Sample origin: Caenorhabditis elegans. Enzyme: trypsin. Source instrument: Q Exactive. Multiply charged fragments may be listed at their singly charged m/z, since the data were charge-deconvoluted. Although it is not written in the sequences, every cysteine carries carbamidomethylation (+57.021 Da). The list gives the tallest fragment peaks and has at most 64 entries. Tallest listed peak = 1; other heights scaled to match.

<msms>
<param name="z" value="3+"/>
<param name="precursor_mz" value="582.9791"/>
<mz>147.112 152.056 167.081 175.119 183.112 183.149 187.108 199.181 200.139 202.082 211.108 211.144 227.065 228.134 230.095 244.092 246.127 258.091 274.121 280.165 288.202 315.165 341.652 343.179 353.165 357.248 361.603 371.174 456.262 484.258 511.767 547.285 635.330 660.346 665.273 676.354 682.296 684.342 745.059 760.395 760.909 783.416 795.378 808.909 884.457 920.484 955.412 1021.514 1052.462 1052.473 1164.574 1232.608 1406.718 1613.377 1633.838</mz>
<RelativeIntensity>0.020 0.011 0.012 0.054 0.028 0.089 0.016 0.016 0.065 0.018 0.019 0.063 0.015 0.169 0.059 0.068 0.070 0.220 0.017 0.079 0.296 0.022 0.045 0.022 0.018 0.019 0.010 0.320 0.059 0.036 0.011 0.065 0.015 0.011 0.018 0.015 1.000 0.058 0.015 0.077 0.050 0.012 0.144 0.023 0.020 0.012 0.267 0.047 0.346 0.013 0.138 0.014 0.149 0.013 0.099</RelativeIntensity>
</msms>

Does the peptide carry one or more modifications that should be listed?
None to report.

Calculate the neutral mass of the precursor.
A neutral mass of 1745.915 Da follows from (m/z − 1.00728) × 3.

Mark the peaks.
175.119 → y1
200.139 → a2
211.108 → b2-NH3
228.134 → b2
288.202 → y2
315.165 → int NLS
547.285 → y5
660.346 → y12²⁺
684.342 → y6
760.395 → y14²⁺
783.416 → y7
808.909 → y15-NH3²⁺
884.457 → y8
1021.514 → y9
1406.718 → y13
1633.838 → y15

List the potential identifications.
* INLSNLAHTVHSGDLR | 99%

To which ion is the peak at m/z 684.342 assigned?
At m/z 684.342: y6, corresponding to the last 6 residues (HSGDLR), charge 1+.